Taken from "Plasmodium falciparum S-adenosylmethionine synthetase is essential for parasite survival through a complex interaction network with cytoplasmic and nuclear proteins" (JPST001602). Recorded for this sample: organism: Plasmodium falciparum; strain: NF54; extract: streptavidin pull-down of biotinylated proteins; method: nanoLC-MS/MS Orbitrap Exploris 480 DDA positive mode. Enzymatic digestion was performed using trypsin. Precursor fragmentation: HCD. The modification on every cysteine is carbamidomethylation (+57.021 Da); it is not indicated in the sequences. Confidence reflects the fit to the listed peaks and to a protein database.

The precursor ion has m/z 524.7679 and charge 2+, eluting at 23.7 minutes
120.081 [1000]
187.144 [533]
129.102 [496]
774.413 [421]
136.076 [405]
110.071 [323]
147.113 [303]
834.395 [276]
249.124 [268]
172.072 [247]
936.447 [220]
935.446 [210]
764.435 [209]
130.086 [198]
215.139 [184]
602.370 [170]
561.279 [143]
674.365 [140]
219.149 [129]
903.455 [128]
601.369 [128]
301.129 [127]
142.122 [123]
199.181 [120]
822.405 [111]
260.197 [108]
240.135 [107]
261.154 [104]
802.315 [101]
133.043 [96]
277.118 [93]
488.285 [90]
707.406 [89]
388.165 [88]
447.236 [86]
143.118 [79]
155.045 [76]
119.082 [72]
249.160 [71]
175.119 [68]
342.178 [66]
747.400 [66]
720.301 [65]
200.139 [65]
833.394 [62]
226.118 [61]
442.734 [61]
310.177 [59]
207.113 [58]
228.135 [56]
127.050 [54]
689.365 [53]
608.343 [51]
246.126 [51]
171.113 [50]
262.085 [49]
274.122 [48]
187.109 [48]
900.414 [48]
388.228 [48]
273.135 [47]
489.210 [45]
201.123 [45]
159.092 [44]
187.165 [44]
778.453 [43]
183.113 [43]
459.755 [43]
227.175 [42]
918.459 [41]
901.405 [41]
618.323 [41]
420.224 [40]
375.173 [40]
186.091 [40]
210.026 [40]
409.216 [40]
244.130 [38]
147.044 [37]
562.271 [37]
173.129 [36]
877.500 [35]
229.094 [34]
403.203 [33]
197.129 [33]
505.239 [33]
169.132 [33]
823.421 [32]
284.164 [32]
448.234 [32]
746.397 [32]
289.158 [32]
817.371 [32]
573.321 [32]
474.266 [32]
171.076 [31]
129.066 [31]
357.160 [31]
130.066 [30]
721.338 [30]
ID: ITCLNWNK (confident)
Calculated mass: 1047.5172 Da; Matched intensity: 32%; Bond coverage: 7 of 7; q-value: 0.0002; Neutral mass: 1047.521 Da
Peak identities: 147.113 -> y1 +K | 261.154 -> y2 +N | 447.236 -> y3 +W | 561.279 -> y4 +N | 674.365 -> y5 +L | 834.395 -> y6 +C | 935.446 -> y7 +T | 215.139 -> b2 +IT | 375.173 -> b3 +C | 129.102 -> y1-H2O | 130.086 -> y1-NH3 | 244.130 -> y2-NH3 | 817.371 -> y6-NH3 | 197.129 -> b2-H2O | 357.160 -> b3-H2O | 187.144 -> a2 | 388.165 -> int. CLN | 489.210 -> int. TCLN | 133.043 -> Imm-C(cam) | 159.092 -> Imm-W | 936.447 -> y7 iso1